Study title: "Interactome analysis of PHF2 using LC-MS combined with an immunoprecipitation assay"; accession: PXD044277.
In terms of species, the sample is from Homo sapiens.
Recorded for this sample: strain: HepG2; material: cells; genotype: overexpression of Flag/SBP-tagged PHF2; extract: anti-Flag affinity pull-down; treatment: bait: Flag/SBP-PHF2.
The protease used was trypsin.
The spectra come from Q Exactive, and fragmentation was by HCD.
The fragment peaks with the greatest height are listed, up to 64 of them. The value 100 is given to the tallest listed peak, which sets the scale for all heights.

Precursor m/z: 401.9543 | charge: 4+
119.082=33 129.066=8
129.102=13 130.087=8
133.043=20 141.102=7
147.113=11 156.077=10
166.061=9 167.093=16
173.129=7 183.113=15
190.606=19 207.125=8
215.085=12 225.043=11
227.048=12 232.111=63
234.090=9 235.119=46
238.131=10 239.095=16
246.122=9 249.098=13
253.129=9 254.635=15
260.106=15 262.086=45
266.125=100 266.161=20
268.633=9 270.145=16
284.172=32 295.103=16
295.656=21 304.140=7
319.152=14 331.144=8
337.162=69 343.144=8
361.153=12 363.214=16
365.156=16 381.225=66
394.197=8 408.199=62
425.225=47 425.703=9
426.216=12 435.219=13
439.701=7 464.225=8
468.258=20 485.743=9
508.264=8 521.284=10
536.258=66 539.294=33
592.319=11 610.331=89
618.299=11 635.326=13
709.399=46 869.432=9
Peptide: AH[Carbamidomethyl]AAQVTC[Carbamidomethyl]VAASPHK - weak, 55%; or [Carbamidomethyl]-AHAAQVTC[Carbamidomethyl]VAASPHK - very weak, 35%
Observed mass: 1603.788 Da
Peaks accounted for for the leading candidate:
- y1-H2O, 129.102
- y1-NH3, 130.087
- immonium C(cam), 133.043
- y1, 147.113
- int(PH-CO), 207.125
- int(C[Carbamidomethyl]V-CO), 232.111
- int(TC[Carbamidomethyl]-CO), 234.090
- int(PH), 235.119
- a2, 238.131
- int(C[Carbamidomethyl]V), 260.106
- int(TC[Carbamidomethyl]), 262.086
- b2, 266.125
- y2-H2O, 266.161
- b5^2, 268.633
- y2, 284.172
- b3-H2O, 319.152
- int(C[Carbamidomethyl]VA), 331.144
- b3, 337.162
- int(VTC[Carbamidomethyl]-H2O), 343.144
- int(VTC[Carbamidomethyl]), 361.153
- y3-H2O, 363.214
- y3, 381.225
- b4, 408.199
- y8-H2O^2, 426.216
- y8^2, 435.219
- b8-H2O^2, 439.701
- y4, 468.258
- y9^2, 485.743
- a5, 508.264
- y5-H2O, 521.284
- b5, 536.258
- y5, 539.294
- y6-H2O, 592.319
- y6, 610.331
- b6-NH3, 618.299
- b6, 635.326
- y7, 709.399
- y8, 869.432